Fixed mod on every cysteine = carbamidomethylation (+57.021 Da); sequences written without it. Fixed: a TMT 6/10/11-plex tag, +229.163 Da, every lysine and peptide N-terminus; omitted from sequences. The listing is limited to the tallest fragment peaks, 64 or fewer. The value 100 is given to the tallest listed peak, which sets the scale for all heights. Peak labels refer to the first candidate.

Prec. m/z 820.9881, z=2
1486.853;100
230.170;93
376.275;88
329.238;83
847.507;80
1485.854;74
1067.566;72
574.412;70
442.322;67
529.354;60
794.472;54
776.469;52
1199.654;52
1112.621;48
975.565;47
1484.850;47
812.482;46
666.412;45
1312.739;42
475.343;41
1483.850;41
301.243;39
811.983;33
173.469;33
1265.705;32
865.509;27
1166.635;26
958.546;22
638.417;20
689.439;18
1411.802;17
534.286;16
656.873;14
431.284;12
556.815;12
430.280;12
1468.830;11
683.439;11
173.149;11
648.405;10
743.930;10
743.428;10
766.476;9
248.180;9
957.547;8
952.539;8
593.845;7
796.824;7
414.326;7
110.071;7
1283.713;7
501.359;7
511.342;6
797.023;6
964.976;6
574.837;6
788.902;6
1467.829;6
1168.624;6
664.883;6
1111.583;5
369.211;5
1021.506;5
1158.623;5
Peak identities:
230.17	whole tag
376.28	y1
329.24	b1
847.51	y6
1067.57	b8
574.41	y3
442.32	b2
529.35	b3
794.47	b5
776.47	y5
1199.65	y9
1112.62	y8
975.57	y7
812.48	precursor-NH3 2+
666.41	b4
1312.74	y10
475.34	y2
301.24	a1
811.98	precursor-H2O 2+
1265.71	b10
865.51	b6
1166.64	b9
958.55	y7-NH3
638.42	a4
689.44	y4
534.29	b8 2+
656.87	y10 2+
556.82	y8 2+
648.41	b4-H2O
766.48	a5
957.55	y7-H2O
952.54	b7
414.33	a2
110.07	H immonium
501.36	a3
511.34	b3-H2O
Best hit: VLSHQASDVVK (prob. 99%)
Modifications: only the fixed ones; Molecular formula: C67[13C]8H127N17[15N]2O21; Calculated monoisotopic mass: 1639.9663 Da; Precursor error: -2.8 ppm; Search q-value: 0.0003; Protein: Adenylosuccinate lyase (CTHT_0024020, G0S543); Residues: 401-411; Protein's organism: Chaetomium thermophilum

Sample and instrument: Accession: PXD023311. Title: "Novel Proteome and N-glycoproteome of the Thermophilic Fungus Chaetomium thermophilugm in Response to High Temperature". Sample: Thermochaetoides thermophila. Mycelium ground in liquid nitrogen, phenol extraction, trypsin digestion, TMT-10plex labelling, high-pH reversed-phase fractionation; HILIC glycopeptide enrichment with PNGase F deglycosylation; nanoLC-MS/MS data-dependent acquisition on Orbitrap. Conditions of this sample: strain: CGMCC 3.17990; material: mycelium; medium: CCM medium; time: 3 days growth; temperature: 30, 50 and 55 °C mixed in one TMT set; fraction: 6. Protein digestion was performed with trypsin. Measured on Q Exactive Plus (HCD).